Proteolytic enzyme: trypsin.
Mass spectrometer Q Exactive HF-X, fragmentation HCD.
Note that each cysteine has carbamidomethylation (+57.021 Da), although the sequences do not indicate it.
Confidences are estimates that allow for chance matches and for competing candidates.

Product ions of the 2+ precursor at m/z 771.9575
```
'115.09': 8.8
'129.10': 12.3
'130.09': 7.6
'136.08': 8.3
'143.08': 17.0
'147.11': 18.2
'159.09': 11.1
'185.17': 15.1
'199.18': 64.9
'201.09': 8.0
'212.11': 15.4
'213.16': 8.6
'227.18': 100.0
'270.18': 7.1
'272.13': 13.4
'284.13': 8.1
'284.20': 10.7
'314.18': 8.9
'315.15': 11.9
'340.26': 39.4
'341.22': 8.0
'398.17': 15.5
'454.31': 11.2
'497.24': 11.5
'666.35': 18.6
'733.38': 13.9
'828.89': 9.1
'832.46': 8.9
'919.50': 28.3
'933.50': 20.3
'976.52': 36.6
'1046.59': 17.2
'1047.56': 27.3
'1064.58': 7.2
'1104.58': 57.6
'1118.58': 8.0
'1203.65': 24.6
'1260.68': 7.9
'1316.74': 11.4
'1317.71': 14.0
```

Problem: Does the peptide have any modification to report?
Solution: No, none to report.

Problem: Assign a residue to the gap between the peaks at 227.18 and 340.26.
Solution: Peak-to-peak difference 113.08; matches leucine or isoleucine (L/I), residue mass 113.08.

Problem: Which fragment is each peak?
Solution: 147.11 y1, 666.35 y6, 919.50 y9, 976.52 y10, 1047.56 y11, 1104.58 y12, 1203.65 y13, 1316.74 y14, 227.18 b2, 340.26 b3, 129.10 y1-H2O, 130.09 y1-NH3, 199.18 a2, 185.17 IV-CO internal, 212.11 GPG internal, 213.16 IV internal, 270.18 IVG internal, 341.22 IVGA internal, 136.08 immonium Y

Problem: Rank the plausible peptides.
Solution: IIIVGAGPGVGYEVAK - 99%

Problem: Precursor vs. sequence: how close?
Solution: The calculated value is m/z 771.9481, and the resulting error is +12.1 ppm.

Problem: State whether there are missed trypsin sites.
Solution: Count: 0.

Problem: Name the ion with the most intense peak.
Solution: m/z 227.18 corresponds to b2, i.e. the first 2 residues (II), charge 1+.

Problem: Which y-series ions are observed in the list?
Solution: y1, y6, y9, y10, y11, y12, y13 and y14.